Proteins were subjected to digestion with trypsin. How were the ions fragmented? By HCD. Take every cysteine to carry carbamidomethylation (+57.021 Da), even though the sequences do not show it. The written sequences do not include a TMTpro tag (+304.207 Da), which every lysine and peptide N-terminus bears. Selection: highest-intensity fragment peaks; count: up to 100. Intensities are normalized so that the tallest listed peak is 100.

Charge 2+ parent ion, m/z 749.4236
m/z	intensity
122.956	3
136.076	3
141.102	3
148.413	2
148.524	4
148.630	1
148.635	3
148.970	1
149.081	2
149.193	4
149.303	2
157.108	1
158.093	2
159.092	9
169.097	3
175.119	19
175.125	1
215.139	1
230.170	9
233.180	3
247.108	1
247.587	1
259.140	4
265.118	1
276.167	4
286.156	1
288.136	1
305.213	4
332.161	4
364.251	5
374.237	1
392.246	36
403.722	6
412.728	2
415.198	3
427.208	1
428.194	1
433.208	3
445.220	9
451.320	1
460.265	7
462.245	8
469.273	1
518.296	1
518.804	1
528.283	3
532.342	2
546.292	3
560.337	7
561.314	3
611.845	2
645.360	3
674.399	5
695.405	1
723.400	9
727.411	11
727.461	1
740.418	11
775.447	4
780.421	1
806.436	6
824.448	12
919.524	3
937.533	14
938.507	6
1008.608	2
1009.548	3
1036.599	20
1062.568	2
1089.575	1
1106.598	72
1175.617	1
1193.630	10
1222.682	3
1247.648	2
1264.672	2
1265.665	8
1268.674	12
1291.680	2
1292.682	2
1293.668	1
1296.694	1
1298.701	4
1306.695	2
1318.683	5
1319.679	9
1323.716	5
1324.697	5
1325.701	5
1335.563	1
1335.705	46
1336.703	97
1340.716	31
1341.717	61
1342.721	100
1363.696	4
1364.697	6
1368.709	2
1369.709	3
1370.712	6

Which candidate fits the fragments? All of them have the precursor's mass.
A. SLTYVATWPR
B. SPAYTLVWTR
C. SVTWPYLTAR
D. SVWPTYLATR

Selected: B, SPAYTLVWTR. Matching the b and y ions to the spectrum gives 4 for A, 17 for B, 4 for C and 6 for D.

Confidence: secure
Assignments: y9 (1106.60) | b1 (392.25) | b7 (1036.60) | y1 (175.12) | b6 (937.53) | b5 (824.45) | precursor-H2O²⁺ (740.42) | imm W (159.09) | y3-NH3 (445.22) | b4 (723.40) | y3 (462.25) | b3 (560.34) | y7 (938.51) | b5-H2O (806.44) | b9 (1323.72) | y5 (674.40) | a1 (364.25) | intact tag (305.21) | y2-NH3 (259.14) | y6 (775.45) | int. PAY (332.16) | y2 (276.17) | y4 (561.31) | int. PAYTLV (645.36) | y8 (1009.55) | int. PAYTL (546.29) | b8 (1222.68) | imm Y (136.08) | int. PAYT (433.21) | b6-H2O (919.52) | y1-NH3 (158.09) | a7 (1008.61) | a3 (532.34) | a4 (695.41) | y9-NH3 (1089.58) | y1-H2O (157.11)